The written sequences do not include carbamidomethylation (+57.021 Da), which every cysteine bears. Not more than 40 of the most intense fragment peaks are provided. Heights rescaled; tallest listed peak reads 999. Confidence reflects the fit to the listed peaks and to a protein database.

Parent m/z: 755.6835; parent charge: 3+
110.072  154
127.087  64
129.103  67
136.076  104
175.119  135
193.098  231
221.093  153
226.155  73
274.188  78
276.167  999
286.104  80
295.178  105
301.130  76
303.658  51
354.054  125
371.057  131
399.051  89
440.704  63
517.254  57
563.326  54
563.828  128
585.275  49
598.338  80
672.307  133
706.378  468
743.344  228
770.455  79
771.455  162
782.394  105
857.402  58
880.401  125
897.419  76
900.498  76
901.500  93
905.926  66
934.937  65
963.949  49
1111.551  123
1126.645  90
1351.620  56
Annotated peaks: 110.072 = imm(H); 136.076 = imm(Y); 175.119 = y1+; 193.098 = a2+; 221.093 = b2+; 276.167 = y2+; 440.704 = y8++; 517.254 = internal PPHQG; 585.275 = y5+; 672.307 = y6+; 743.344 = y7+; 880.401 = y8+; 1351.620 = y13-CH4SO+
Best hit: GYLGPPHQGPPM(ox)HHASGHDTR
Assignment confidence: 0.90
Competing matches: none close
Molecular formula: C97H141N33O29S; Precursor mass error: -0.3 ppm; Bond coverage: 7 of 20; Protein's organism: Homo sapiens

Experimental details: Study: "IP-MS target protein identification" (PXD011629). Recorded for this sample: material: SDS-PAGE gel band of immunoprecipitate; treatment: immunoprecipitation with monoclonal antibody; extract: antibody pull-down, in-gel digest. The digestion used trypsin. Fragmented by HCD.